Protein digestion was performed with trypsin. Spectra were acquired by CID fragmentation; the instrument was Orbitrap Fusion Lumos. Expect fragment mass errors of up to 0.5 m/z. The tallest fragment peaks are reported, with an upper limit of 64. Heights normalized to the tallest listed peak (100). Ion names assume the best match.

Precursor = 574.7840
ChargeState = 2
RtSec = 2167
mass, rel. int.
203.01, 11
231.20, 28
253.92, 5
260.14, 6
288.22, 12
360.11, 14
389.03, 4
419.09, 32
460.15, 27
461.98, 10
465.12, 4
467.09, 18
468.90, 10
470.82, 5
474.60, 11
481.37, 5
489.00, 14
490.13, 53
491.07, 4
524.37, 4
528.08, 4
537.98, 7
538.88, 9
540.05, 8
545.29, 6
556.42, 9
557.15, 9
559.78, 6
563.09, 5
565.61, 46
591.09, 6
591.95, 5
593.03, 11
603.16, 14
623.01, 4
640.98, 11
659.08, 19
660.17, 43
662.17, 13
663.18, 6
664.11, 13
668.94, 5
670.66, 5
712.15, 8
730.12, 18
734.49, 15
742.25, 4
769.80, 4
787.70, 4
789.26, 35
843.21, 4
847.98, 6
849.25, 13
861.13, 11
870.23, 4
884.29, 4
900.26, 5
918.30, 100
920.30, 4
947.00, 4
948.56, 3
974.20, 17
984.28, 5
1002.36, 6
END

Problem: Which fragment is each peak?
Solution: y2+ +IR (288.22), y3+ +M (419.09), y4+ +A (490.13), y5+ +L (603.16), y6+ +G (660.17), y7+ +E (789.26), y8+ +E (918.30), b3+ +TEE (360.11), b4+ +E (489.00), b6+ +GL (659.08), b7+ +A (730.12), b8+ +M (861.13), b9+ +I (974.20), y8-H2O+ (900.26), b5-H2O+ (528.08), b7-H2O+ (712.15), b8-H2O+ (843.21), a2+ (203.01), parent-H2O++ (565.61), y4+ M+1 (491.07)

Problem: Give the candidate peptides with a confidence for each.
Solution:
* TEEEGLAMIR [99%]